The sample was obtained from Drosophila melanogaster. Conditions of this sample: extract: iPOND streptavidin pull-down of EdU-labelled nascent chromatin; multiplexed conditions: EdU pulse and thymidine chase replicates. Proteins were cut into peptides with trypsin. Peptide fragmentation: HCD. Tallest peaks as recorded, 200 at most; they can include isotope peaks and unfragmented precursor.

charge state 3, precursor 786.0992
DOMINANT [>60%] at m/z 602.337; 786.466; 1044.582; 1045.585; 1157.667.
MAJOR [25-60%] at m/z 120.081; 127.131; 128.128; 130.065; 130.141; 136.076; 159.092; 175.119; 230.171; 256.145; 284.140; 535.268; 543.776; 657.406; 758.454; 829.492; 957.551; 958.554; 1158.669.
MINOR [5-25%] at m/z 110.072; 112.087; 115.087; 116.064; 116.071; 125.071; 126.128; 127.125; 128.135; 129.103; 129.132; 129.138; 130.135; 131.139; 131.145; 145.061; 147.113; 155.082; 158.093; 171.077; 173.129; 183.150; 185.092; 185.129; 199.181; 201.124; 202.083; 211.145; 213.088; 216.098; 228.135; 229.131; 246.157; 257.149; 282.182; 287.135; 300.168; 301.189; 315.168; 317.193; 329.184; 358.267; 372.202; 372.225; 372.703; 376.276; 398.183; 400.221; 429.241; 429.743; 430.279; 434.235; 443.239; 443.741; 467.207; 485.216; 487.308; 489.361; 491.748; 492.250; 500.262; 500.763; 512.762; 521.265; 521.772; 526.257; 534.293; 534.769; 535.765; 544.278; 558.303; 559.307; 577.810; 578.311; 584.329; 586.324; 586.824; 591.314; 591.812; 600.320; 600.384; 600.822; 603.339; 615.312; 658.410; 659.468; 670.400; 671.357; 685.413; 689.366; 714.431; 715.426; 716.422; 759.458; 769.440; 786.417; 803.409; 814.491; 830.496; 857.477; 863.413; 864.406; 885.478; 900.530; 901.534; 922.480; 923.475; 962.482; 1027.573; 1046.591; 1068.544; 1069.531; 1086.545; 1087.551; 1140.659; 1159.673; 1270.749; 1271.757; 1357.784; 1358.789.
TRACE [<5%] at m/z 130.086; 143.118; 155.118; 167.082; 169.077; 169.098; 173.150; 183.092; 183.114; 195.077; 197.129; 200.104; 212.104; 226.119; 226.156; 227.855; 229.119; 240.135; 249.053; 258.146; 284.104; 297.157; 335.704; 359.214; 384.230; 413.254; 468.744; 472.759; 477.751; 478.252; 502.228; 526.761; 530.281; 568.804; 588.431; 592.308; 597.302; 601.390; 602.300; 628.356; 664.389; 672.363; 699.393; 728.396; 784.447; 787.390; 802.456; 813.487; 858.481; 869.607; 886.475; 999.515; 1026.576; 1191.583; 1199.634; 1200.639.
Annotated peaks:
| m/z | ion |
|---|---|
| 175.119 | y1 |
| 246.157 | y2 |
| 317.193 | y3 |
| 430.279 | y4 |
| 600.384 | y6 |
| 657.406 | y7 |
| 758.454 | y8 |
| 829.492 | y9 |
| 900.530 | y10 |
| 957.551 | y11 |
| 1044.582 | y12 |
| 1157.667 | y13 |
| 1270.749 | y14 |
| 1357.784 | y15 |
| 358.267 | b1 |
| 487.308 | b2 |
| 602.337 | b3 |
| 699.393 | b4 |
| 885.478 | b5 |
| 443.239 | b5(2+) |
| 999.515 | b6 |
| 500.262 | b6(2+) |
| 1086.545 | b7 |
| 543.776 | b7(2+) |
| 1199.634 | b8 |
| 600.320 | b8(2+) |
| 158.093 | y1-NH3 |
| 229.131 | y2-NH3 |
| 300.168 | y3-NH3 |
| 413.254 | y4-NH3 |
| 1026.576 | y12-H2O |
| 584.329 | b3-H2O |
| 434.235 | b5-H2O(2+) |
| 491.748 | b6-NH3(2+) |
| 1068.544 | b7-H2O |
| 534.769 | b7-H2O(2+) |
| 535.268 | b7-NH3(2+) |
| 591.314 | b8-H2O(2+) |
| 857.477 | a5 |
| 145.061 | internal SG |
| 173.129 | internal SI-CO |
| 183.114 | internal SI-H2O |
| 185.092 | internal DP-CO |
| 185.129 | internal LA |
| 200.104 | internal GAA |
| 201.124 | internal SI |
| 202.083 | internal NS |
| 213.088 | internal DP |
| 216.098 | internal SGA |
| 228.135 | internal GGI |
| 240.135 | internal ISG-H2O |
| 256.145 | internal PW-CO |
| 258.146 | internal ISG |
| 284.140 | internal PW |
| 287.135 | internal SGAA |
| 297.157 | internal NSI-H2O |
| 315.168 | internal NSI |
| 329.184 | internal ISGA |
| 398.183 | internal PWN |
| 485.216 | internal PWNS |
| 112.087 | imm R-NH3 |
| 159.092 | imm W |
| 230.171 | tag ion |
| 126.128 | tag reporter |
| 127.125 | tag reporter |
| 127.131 | tag reporter |
| 128.128 | tag reporter |
| 128.135 | tag reporter |
| 129.132 | tag reporter |
| 129.138 | tag reporter |
| 130.135 | tag reporter |
| 130.141 | tag reporter |
| 131.139 | tag reporter |
| 131.145 | tag reporter |
| 257.149 | internal PW-CO iso1 |
| 443.741 | b5(2+) iso1 |
| 492.250 | b6-NH3(2+) iso1 |
| 500.763 | b6(2+) iso1 |
| 535.765 | b7-NH3(2+) iso1 |
| 544.278 | b7(2+) iso1 |
| 591.812 | b8-H2O(2+) iso1 |
| 592.308 | b8-H2O(2+) iso2 |
| 600.822 | b8(2+) iso1 |
| 601.390 | y6 iso1 |
| 603.339 | b3 iso1 |
| 658.410 | y7 iso1 |
| 759.458 | y8 iso1 |
| 830.496 | y9 iso1 |
| 858.481 | a5 iso1 |
| 886.475 | b5 iso1 |
| 901.534 | y10 iso1 |
| 958.554 | y11 iso1 |
| 1027.573 | y12-H2O iso1 |
| 1045.585 | y12 iso1 |
| 1046.591 | y12 iso2 |
| 1087.551 | b7 iso1 |
| 1158.669 | y13 iso1 |
| 1159.673 | y13 iso2 |
| 1200.639 | b8 iso1 |
| 1271.757 | y14 iso1 |
| 1358.789 | y15 iso1 |
Possible sequences:
1. (+229.16)-KEDPWNSIISGAATGGILAAR [95%]
Modifications: a TMT 6/10/11-plex tag on the N-terminus | Intensity explained: 67% | Bond coverage: 19 of 20 | Neutral mass: 2355.276 Da